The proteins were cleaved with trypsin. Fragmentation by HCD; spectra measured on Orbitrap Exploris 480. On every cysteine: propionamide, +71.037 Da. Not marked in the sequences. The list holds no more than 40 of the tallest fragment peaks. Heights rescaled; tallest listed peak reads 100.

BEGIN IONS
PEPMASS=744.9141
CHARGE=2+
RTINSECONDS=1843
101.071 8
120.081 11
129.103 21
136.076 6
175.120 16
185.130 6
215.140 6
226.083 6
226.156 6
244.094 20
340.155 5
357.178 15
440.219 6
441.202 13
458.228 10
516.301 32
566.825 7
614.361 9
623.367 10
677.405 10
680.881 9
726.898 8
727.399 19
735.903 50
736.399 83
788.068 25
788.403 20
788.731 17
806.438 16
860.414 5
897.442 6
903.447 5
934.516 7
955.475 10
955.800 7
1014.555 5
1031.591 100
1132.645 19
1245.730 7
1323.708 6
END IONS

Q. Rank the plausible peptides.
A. QDLTPKEFELLR
Chance of being right: 0.99

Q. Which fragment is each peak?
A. 101.07 -> a1; 120.08 -> imm(F); 175.12 -> y1; 215.14 -> internal LT; 226.08 -> b2-H2O; 226.16 -> internal PK; 244.09 -> b2; 340.16 -> b3-NH3; 357.18 -> b3; 440.22 -> b4-H2O; 441.20 -> b4-NH3; 458.23 -> b4; 516.30 -> y8++; 566.83 -> y9++; 614.36 -> y10-H2O++; 623.37 -> y10++; 677.41 -> y5; 680.88 -> y11++; 735.90 -> p-H2O++; 736.40 -> p-NH3++; 806.44 -> y6; 1031.59 -> y8; 1132.65 -> y9; 1245.73 -> y10